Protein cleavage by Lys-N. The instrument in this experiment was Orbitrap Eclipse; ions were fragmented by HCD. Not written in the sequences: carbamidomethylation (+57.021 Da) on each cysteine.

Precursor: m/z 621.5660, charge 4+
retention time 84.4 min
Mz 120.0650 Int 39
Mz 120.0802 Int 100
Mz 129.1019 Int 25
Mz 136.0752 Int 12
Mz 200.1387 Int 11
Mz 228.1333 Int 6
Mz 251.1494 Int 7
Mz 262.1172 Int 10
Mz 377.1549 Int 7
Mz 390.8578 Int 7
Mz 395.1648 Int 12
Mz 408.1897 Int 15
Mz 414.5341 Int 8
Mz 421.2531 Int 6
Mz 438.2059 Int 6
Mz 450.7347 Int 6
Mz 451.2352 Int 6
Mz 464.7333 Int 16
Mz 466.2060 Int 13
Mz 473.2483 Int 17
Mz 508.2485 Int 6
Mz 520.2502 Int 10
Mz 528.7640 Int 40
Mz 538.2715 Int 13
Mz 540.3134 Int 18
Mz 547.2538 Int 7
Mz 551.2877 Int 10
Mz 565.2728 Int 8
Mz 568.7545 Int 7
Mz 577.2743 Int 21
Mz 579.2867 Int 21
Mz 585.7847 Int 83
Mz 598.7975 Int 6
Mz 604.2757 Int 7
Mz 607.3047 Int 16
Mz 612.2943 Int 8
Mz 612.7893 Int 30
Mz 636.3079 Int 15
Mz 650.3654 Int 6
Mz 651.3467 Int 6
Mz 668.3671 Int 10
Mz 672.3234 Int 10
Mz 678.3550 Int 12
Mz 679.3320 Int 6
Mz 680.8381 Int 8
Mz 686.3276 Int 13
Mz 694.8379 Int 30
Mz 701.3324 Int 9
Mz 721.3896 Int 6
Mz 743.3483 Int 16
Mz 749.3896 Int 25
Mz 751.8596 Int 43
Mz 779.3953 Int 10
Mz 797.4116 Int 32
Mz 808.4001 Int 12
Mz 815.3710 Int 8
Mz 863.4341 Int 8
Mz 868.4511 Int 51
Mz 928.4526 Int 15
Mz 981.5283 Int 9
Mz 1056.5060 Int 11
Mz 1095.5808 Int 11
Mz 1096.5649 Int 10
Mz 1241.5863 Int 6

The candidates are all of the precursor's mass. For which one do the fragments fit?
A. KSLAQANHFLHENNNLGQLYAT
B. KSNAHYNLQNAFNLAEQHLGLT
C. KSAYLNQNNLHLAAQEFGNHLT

Choice B, KSNAHYNLQNAFNLAEQHLGLT. Matches (b and y ions) = 1 for A, 22 for B and 1 for C.

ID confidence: near certain
Fragment matches:
mz,ion
120.07,y1
540.31,y5
668.37,y6
797.41,y7
868.45,y8
981.53,y9
1095.58,y10
538.27,b5
701.33,b6
815.37,b7
408.19,b7(2+)
928.45,b8
464.73,b8(2+)
1056.51,b9
528.76,b9(2+)
585.78,b10(2+)
390.86,b10(3+)
1241.59,b11
414.53,b11(3+)
694.84,b12(2+)
751.86,b13(2+)
808.40,b14(2+)
650.37,y6-H2O
651.35,y6-NH3
779.40,y7-H2O
520.25,b9-NH3(2+)
577.27,b10-NH3(2+)
612.29,b11-H2O(2+)
612.79,b11-NH3(2+)
686.33,b12-NH3(2+)
743.35,b13-NH3(2+)
200.14,internal-NL-CO
228.13,internal-NL
251.15,internal-HL
262.12,internal-FN
377.15,internal-EQH-H2O
395.16,internal-EQH
421.25,internal-HLGL
466.21,internal-AEQH
508.25,internal-EQHL
120.08,imm(F)
136.08,imm(Y)